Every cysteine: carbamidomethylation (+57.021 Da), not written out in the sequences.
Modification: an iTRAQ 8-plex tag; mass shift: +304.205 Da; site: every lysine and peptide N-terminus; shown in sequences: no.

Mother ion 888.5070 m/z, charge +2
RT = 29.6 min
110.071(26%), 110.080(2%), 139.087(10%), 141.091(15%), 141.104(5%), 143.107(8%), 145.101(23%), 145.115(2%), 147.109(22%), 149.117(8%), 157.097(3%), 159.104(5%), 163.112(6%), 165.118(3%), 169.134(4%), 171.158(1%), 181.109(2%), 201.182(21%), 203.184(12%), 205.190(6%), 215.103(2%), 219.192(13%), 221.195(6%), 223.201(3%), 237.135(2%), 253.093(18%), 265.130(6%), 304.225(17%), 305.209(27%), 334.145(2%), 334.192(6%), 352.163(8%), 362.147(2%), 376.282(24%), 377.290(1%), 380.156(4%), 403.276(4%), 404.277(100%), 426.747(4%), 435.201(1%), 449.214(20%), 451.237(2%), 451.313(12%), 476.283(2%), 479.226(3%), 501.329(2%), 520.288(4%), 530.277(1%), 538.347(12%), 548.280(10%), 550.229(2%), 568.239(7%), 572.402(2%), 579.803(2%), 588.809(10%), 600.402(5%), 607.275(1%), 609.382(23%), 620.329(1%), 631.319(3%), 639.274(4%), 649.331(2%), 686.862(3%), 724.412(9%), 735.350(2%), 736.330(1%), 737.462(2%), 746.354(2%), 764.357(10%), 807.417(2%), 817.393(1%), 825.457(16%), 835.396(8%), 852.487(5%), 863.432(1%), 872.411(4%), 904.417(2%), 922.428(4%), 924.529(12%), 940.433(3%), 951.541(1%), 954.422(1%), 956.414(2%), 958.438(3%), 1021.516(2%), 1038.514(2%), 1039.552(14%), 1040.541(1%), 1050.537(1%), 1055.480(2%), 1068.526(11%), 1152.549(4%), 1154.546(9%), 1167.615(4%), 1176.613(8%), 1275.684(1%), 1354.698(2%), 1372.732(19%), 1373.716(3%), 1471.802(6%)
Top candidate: VPVHDVTDASK 0.99
Formula: C64[13C]14H130N20[15N]2O24; Calculated monoisotopic mass: 1775.0039 Da; Precursor mass error: -2.5 ppm; Share of listed intensity explained: 55%; Measured neutral mass: 1774.999 Da; Residues whose order the peaks leave open: none
Matched peaks:
110.07  imm. H
215.10  int(DV)
237.14  int(VH)
253.09  int(HD)
305.21  whole tag
352.16  int(VHD)
376.28  a1
404.28  b1
426.75  b5++
449.21  int(PVHD)
451.31  y1
476.28  b6++
501.33  b2
520.29  y7++
538.35  y2
548.28  int(PVHDV)
572.40  a3
579.80  y8-H2O++
588.81  y8++
600.40  b3
609.38  y3
649.33  int(PVHDVT)
686.86  y10++
724.41  y4
737.46  b4
825.46  y5
852.49  b5
924.53  y6
951.54  b6
1039.55  y7
1167.62  b8
1176.61  y8
1275.68  y9
1372.73  y10

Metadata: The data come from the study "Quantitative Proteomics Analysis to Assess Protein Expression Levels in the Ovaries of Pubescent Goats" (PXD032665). The sample was obtained from Capra hircus. Conditions of this sample: strain: Anhui white goat; material: ovary; itraq mix: prepubertal and pubertal ovaries. The protease used was trypsin. Acquisition instrument: Q Exactive HF.